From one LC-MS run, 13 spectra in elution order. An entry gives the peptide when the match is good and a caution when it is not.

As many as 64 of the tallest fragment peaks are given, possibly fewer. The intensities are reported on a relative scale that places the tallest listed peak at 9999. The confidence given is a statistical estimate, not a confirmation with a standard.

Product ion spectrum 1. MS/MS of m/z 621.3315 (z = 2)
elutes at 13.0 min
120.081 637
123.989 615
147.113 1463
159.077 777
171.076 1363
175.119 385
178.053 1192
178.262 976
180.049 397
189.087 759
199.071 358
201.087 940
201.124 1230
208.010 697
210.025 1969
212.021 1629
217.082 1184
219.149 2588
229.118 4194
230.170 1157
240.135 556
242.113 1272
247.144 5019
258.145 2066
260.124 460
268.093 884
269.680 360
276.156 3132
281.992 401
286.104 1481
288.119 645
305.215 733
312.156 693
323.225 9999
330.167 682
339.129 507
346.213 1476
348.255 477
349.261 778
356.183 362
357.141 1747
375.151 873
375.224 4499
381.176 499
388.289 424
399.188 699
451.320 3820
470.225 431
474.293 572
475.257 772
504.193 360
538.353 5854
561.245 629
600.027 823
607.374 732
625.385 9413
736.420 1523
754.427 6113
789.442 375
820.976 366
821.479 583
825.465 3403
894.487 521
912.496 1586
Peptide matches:
#1 IDTSAESSK[TMTpro], probability 99%
Mods: a TMTpro tag on K9
Chemical formula: C45[13C]7H89N11[15N]2O21
Theoretical neutral mass: 1240.6472 Da
Explained intensity: 44%
Protein's organism: Mus musculus
Labelled peaks: 625.385: y3, 754.427: y4, 538.353: y2, 229.118: b2, 451.320: y1, 825.465: y5, 912.496: y6, 736.420: y4-18, 242.113: int. TSA-18, 201.124: a2, 375.151: int. DTSA, 305.215: tag ion, 607.374: y3-18, 399.188: b4-18, 312.156: b3-18, 330.167: b3, 288.119: int. SAE, 894.487: y6-18, 260.124: int. TSA, 470.225: b5-18

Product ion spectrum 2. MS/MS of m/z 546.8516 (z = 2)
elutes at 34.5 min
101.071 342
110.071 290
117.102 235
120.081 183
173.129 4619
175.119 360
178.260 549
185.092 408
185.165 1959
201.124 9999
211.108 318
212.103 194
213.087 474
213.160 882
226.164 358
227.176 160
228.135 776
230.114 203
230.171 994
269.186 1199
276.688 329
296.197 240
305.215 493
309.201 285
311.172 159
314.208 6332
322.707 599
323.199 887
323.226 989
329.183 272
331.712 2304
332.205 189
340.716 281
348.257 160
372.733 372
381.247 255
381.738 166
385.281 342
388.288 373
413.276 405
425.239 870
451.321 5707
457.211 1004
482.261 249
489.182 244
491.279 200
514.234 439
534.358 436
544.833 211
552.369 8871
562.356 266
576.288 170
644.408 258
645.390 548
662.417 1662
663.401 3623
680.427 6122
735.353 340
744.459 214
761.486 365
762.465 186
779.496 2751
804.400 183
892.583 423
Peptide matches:
#1 SLLVQTK[TMTpro], probability 98%
Mods: a TMTpro tag on K7
Chemical formula: C43[13C]7H90N10[15N]2O14
Theoretical neutral mass: 1091.6875 Da
Explained intensity: 77%
Labelled peaks: 201.124: b2, 552.369: y2, 314.208: b3, 680.427: y3, 451.321: y1, 173.129: a2, 663.401: y3-17, 779.496: y4, 185.165: int. LV-28, 662.417: y3-18, 213.160: int. LV, 228.135: int. VQ, 305.215: tag ion, 534.358: y2-18, 892.583: y5, 413.276: b4, 761.486: y4-18, 101.071: imm Q, 385.281: a4, 329.183: int. VQT, 381.247: y4-18(2+), 296.197: b3-18, 230.114: int. QT, 212.103: int. QT-18, 762.465: y4-17, 381.738: y4-17(2+), 227.176: int. LL, 311.172: int. VQT-18

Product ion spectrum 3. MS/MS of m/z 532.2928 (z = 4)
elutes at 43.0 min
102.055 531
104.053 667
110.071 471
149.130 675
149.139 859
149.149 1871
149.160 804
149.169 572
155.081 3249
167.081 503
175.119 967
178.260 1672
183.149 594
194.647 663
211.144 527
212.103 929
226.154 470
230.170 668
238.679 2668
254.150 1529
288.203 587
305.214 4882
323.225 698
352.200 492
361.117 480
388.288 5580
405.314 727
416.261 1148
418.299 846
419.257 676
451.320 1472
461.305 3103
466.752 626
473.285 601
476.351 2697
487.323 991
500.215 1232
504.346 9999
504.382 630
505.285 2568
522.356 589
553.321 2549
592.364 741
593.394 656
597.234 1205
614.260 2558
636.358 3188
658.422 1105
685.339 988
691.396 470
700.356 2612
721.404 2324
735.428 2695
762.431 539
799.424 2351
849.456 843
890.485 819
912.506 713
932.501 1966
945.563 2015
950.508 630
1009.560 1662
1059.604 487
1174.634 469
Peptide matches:
#1 K[TMTpro]APGVMDNPLVM[Oxidation]HQLR, probability 98%
Mods: a TMTpro tag on K1 and oxidation on M12
Chemical formula: C86[13C]7H157N25[15N]2O25S2
Theoretical neutral mass: 2125.1461 Da
Explained intensity: 56%
Protein's organism: Mus musculus
Labelled peaks: 504.346: b2, 305.214: tag ion, 636.358: y5-64, 476.351: a2, 735.428: y6-64, 700.356: y5, 505.285: y8(2+), 614.260: int. PGVMDN, 553.321: y4, 799.424: y6, 945.563: y8-64, 1009.560: y8, 254.150: int. PGV, 500.215: int. PGVMD, 416.261: y3, 658.422: b4, 487.323: b2-17, 685.339: y11(2+), 175.119: y1, 405.314: a1, 912.506: y7, 104.053: imm M, 473.285: y8-64(2+), 288.203: y2, 1059.604: y9-64, 361.117: int. MDN, 110.071: imm H, 1174.634: y10-64

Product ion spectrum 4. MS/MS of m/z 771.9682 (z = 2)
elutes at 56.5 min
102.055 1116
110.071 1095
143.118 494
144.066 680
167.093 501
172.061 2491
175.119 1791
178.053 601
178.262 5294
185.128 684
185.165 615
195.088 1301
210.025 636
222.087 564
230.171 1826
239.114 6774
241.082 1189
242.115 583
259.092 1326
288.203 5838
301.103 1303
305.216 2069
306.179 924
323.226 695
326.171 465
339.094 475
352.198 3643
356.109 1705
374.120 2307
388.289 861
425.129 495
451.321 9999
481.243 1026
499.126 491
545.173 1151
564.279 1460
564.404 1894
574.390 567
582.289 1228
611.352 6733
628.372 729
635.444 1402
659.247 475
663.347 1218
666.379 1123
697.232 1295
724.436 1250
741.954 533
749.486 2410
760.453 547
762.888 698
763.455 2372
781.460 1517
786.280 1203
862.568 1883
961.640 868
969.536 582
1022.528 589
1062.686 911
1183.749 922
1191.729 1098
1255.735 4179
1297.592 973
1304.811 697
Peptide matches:
#1 THIETVINALK[TMTpro], probability 90%
Mods: a TMTpro tag on K11
Chemical formula: C63[13C]7H120N16[15N]2O20
Theoretical neutral mass: 1541.9102 Da
Explained intensity: 41%
Protein's organism: Mus musculus
Labelled peaks: 451.321: y1, 239.114: b2, 352.198: b3, 749.486: y4, 763.455: p-17(2+), 305.216: tag ion, 564.404: y2, 862.568: y5, 564.279: b5-18, 635.444: y3, 582.289: b5, 663.347: b6-18, 102.055: imm E, 1191.729: y8, 110.071: imm H, 481.243: b4, 1062.686: y7, 961.640: y6, 1304.811: y9

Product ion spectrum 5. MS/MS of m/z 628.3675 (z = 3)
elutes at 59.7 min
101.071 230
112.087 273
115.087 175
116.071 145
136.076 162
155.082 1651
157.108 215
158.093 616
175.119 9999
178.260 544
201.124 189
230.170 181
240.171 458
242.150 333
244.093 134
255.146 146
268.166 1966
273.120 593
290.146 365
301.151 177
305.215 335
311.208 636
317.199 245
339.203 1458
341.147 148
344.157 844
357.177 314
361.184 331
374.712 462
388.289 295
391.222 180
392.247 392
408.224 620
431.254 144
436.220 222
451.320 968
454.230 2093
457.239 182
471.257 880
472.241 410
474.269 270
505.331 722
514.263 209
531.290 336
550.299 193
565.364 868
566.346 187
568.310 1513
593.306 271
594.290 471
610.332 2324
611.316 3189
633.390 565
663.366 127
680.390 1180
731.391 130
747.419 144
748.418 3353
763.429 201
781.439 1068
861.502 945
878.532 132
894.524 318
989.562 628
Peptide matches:
#1 [TMTpro]-SLQDLQLTN[Deamidated]NK[TMTpro], probability 70%
#2 [TMTpro]-SLQDLQLTNN[Deamidated]K[TMTpro], probability 20%
Same sequence; the site is what is uncertain.
Protein's organism: Mus musculus
Labelled peaks, taking the likeliest candidate: 748.418: b4, 680.390: y3, 781.439: y4, 451.320: y1, 861.502: b5, 565.364: y2, 505.331: b2, 989.562: b6, 633.390: b3, 392.247: b1, 305.215: tag ion, 894.524: y5, 357.177: int. LQD, 101.071: imm Q, 763.429: y4-18, 391.222: y4(2+), 731.391: b4-17, 663.366: y3-17

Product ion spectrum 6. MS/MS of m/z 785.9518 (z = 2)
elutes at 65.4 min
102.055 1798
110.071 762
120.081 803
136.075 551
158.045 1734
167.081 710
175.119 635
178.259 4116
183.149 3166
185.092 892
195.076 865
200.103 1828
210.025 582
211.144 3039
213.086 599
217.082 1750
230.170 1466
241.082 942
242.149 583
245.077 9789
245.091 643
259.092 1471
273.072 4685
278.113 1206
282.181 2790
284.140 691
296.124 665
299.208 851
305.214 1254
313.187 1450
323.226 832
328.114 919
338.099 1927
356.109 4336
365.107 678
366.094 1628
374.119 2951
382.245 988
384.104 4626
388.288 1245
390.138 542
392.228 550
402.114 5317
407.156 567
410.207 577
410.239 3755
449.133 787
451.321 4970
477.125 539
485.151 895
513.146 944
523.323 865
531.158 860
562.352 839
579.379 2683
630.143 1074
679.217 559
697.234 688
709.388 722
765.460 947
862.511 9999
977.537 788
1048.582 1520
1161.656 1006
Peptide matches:
#1 PLAQLADPWQK[TMTpro], probability 99%
Mods: a TMTpro tag on K11
Chemical formula: C67[13C]7H116N16[15N]2O19
Theoretical neutral mass: 1569.8840 Da
Explained intensity: 36%
Protein's organism: Mus musculus
Labelled peaks: 862.511: y4, 451.321: y1, 410.239: b4, 183.149: a2, 211.144: b2, 282.181: b3, 579.379: y2, 1048.582: y6, 313.187: int. LAQ, 305.214: tag ion, 1161.656: y7, 382.245: a4, 765.460: y3, 523.323: b5, 562.352: y2-17, 977.537: y5, 709.388: b7, 392.228: b4-18

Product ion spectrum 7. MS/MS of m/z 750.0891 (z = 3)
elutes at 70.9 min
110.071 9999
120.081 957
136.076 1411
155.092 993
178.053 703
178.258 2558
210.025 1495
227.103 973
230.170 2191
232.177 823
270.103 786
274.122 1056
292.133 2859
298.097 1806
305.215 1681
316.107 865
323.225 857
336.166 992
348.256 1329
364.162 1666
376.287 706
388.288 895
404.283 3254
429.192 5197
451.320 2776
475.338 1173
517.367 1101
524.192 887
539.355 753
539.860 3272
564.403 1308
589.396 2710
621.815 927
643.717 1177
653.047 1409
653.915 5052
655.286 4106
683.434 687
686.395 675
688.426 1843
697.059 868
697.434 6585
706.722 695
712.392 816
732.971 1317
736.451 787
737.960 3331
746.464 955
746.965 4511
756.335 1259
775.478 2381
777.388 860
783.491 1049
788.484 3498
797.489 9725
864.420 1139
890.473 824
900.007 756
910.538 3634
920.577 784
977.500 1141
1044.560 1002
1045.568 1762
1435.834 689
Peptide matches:
#1 [TMTpro]-VLK[TMTpro]EVESVTPEHC[Carbamidomethyl]I, probability 99%
Mods: a TMTpro tag on the N-terminus, a TMTpro tag on K3 and carbamidomethylation on C13
Chemical formula: C87[13C]14H168N20[15N]4O30S
Theoretical neutral mass: 2247.2430 Da
Explained intensity: 65%
Protein's organism: Mus musculus
Labelled peaks: 110.071: imm H, 797.489: b9(2+), 697.434: b7(2+), 429.192: y3, 653.915: b6(2+), 746.965: b8(2+), 655.286: y5, 910.538: b11(2+), 788.484: b9-18(2+), 737.960: b8-18(2+), 539.860: b4(2+), 404.283: b1, 292.133: y2, 589.396: b5(2+), 688.426: b7-18(2+), 298.097: int. HC[Carbamidomethyl], 305.215: tag ion, 364.162: int. PEH, 756.335: y6, 475.338: b3(2+), 517.367: b2, 274.122: y2-18, 227.103: int. PE, 524.192: int. PEHC[Carbamidomethyl], 270.103: int. HC[Carbamidomethyl]-28, 376.287: a1

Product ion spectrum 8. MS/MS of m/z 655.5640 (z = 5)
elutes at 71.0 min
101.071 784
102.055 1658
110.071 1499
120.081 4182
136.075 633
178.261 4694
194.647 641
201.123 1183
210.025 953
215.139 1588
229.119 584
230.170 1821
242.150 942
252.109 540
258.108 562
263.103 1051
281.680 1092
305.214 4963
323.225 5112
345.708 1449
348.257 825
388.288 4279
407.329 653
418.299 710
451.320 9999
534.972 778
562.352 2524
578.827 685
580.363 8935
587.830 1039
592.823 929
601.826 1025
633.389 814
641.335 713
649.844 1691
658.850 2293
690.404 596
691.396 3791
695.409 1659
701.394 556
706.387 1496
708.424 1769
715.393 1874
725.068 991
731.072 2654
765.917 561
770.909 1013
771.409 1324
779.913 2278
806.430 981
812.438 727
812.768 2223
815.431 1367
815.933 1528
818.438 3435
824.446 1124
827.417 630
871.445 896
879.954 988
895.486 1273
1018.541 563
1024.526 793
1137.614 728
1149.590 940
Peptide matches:
#1 [TMTpro]-ELW[Trp->Kynurenin]QSIHNLEAEK[TMTpro]FDLQEK[TMTpro], probability 80%
Labelled peaks: 451.320: y1, 580.363: y2, 305.214: tag ion, 120.081: imm F, 691.396: y12(3+), 818.438: b15(3+), 731.072: b13(3+), 562.352: y2-18, 658.850: b8(2+), 779.913: b10(2+), 715.393: b9(2+), 708.424: y3, 649.844: b8-18(2+), 695.409: int. K[TMTpro]FD, 102.055: imm E, 815.933: b11(2+) 13C, 110.071: imm H, 706.387: b9-18(2+), 345.708: y3-18(2+), 815.431: b11(2+), 771.409: b10-18(2+) 13C, 201.123: int. SI, 824.446: int. EK[TMTpro]FD, 281.680: y2-18(2+), 263.103: int. FD, 601.826: b7(2+), 770.909: b10-18(2+), 879.954: b12(2+), 806.430: b11-18(2+), 242.150: int. LQ, 592.823: b7-18(2+), 871.445: b12-17(2+), 633.389: int. AEK[TMTpro], 101.071: imm Q, 690.404: y3-18, 229.119: int. DL, 258.108: int. QE, 252.109: int. HN

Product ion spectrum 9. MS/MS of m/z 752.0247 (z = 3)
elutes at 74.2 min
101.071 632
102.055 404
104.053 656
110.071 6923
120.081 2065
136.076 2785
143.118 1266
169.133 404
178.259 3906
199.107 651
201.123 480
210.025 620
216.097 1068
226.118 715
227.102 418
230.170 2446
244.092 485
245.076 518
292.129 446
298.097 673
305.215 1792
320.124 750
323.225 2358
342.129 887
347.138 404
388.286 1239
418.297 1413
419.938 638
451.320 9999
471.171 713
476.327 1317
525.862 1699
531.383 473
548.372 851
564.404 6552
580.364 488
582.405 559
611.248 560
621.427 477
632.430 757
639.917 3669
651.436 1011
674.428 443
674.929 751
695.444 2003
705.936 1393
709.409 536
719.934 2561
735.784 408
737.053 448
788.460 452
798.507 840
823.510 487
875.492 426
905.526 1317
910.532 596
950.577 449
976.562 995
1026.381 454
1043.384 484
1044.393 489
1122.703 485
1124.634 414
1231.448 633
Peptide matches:
#1 FGDYQC[Carbamidomethyl]NSAMGISQMLK[TMTpro], probability 99%
Mods: carbamidomethylation on C6 and a TMTpro tag on K17
Chemical formula: C90[13C]7H153N23[15N]2O30S3
Theoretical neutral mass: 2253.0553 Da
Explained intensity: 38%
Protein's organism: Mus musculus
Labelled peaks: 451.320: y1, 564.404: y2, 136.076: imm Y, 120.081: imm F, 695.444: y3, 305.215: tag ion, 320.124: b3, 104.053: imm M, 1231.448: b11, 101.071: imm Q, 910.532: y5, 611.248: b5, 1044.393: b9 13C, 823.510: y4, 1043.384: b9, 292.129: a3, 347.138: int. SQM

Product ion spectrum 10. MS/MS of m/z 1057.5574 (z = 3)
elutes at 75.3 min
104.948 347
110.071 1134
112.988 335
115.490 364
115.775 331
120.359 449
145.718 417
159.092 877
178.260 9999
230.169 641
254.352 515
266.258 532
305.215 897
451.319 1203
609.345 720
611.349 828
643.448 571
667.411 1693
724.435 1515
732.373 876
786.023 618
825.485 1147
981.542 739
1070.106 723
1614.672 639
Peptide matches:
#1 [TMTpro]-KAYWQVHMDQLEVGNELTLC[Carbamidomethyl]K[TMTpro], probability 50%
#2 K[TMTpro]AYWQVHMDQLEVGNELTLC[Carbamidomethyl]K[TMTpro], probability 35%
Same sequence; the site is what is uncertain.
Labelled peaks, taking the likeliest candidate: 667.411: b3, 724.435: y3, 451.319: y1, 825.485: y4, 110.071: imm H, 305.215: tag ion, 159.092: imm W, 732.373: b9(2+), 611.349: y2, 981.542: b5, 609.345: b7(2+)

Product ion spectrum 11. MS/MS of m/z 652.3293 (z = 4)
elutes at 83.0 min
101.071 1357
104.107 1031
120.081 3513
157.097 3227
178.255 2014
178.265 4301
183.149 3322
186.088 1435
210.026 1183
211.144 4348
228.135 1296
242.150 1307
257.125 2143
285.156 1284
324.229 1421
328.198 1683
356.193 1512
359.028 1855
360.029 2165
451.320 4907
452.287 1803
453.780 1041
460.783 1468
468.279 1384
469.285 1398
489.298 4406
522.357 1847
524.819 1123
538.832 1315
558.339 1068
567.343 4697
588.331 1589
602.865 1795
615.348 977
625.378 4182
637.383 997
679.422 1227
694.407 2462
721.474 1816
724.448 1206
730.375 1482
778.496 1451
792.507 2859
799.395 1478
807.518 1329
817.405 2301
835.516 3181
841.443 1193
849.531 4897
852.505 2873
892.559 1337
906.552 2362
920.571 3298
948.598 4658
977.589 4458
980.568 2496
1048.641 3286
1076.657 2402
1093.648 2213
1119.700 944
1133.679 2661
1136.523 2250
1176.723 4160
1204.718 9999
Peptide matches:
#1 [TMTpro]-YFDSFGDLSSASAIM[Oxidation]GN[Deamidated]AK[TMTpro], probability 99%
Mods: a TMTpro tag on the N-terminus, oxidation on M15, deamidation on N17 and a TMTpro tag on K19
Chemical formula: C103[13C]14H178N22[15N]4O38S
Theoretical neutral mass: 2605.2867 Da
Explained intensity: 16%
Labelled peaks: 451.320: y1, 120.081: imm F, 694.407: y4, 817.405: b4, 1136.523: b7, 522.357: y2, 730.375: b3, 799.395: b4-18, 468.279: b1, 841.443: y5, 637.383: y3, 615.348: b2

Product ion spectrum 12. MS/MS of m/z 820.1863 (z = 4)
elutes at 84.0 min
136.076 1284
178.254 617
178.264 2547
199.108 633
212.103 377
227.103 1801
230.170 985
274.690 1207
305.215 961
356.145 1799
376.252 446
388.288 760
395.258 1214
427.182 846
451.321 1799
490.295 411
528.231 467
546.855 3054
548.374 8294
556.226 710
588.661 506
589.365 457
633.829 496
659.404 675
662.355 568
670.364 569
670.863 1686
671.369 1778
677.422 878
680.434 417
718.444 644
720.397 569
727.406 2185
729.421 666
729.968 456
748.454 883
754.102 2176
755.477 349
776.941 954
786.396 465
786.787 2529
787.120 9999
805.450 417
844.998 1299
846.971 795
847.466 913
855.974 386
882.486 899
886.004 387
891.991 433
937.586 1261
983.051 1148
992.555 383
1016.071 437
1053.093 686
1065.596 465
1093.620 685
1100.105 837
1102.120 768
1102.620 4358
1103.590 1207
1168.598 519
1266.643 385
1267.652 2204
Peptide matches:
#1 LGK[TMTpro]DPNTYFIVGTAMVYPEEAEPK[TMTpro], probability 99%
Mods: a TMTpro tag on K3 and a TMTpro tag on K24
Chemical formula: C138[13C]14H235N29[15N]4O44S
Theoretical neutral mass: 3276.7237 Da
Explained intensity: 40%
Protein's organism: Mus musculus
Labelled peaks: 548.374: y2, 727.406: b10(2+), 356.145: int. PEE, 451.321: y1, 671.369: b9(2+) 13C, 670.863: b9(2+), 136.076: imm Y, 274.690: y2(2+), 1103.590: y7, 305.215: tag ion, 776.941: b11(2+), 847.466: b13-17(2+), 882.486: b14-18(2+), 748.454: y4, 677.422: y3, 427.182: int. PEEA, 846.971: b13-18(2+), 556.226: int. PEEAE, 659.404: y3-18, 718.444: b4, 662.355: b9-17(2+), 633.829: y8(2+), 805.450: b12(2+), 855.974: b13(2+), 1266.643: y8

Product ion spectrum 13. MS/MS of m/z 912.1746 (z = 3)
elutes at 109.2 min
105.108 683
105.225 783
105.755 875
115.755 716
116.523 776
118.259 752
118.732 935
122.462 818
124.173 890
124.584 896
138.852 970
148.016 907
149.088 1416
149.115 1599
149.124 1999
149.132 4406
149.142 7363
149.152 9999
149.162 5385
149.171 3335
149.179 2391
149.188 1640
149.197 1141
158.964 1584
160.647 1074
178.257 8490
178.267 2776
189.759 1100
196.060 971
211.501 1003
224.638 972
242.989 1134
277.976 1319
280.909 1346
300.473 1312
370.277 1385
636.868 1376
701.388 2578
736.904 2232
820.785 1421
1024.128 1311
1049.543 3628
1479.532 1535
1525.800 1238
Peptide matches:
#1 [TMTpro]-RDQLEVVQEAVLPADIMFSLR selected as M+1, probability 60%
Labelled peaks: 1049.543: y9, 701.388: b9(2+), 736.904: b10(2+), 636.868: b8(2+)

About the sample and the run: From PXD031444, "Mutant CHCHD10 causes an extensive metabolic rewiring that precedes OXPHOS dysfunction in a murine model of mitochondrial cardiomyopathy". Sampled organism(s): Mus musculus. Recorded for this sample: material: heart. Digest: trypsin. MS2 spectra: HCD, acquired on Orbitrap Fusion Lumos.